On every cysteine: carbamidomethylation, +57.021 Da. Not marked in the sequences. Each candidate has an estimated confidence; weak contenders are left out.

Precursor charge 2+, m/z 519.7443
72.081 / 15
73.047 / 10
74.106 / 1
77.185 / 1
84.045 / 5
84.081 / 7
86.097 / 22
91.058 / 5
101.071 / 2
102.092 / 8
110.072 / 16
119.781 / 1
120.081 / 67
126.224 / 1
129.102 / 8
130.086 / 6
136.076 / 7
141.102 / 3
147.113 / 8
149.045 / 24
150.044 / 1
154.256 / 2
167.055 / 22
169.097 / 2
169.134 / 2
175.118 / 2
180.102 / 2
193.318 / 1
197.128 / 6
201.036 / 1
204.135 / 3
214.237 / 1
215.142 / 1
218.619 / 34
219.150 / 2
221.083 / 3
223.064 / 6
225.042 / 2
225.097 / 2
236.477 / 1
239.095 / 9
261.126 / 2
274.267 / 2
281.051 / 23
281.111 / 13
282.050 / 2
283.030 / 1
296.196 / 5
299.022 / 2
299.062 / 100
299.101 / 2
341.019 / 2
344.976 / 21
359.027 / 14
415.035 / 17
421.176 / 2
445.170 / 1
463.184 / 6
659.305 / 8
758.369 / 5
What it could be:
1. LM[+15.9949]SDPVVFD: 95%
Cleavages seen: 4 of 8; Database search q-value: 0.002
What each peak is: 120.081 is imm(F), 86.097 is imm(L/I), 72.081 is imm(V), 281.111 is y_2, 659.305 is b_6, 463.184 is b_4, 197.128 is b_2-CH4SO, 758.369 is b_7, 296.196 is internal PVV, 261.126 is b_2, 445.170 is b_4-H2O

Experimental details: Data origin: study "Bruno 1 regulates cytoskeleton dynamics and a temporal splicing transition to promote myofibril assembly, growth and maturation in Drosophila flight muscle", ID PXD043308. The sample material stems from Drosophila melanogaster. Digestion: trypsin. Instrument: Q Exactive HF, HCD.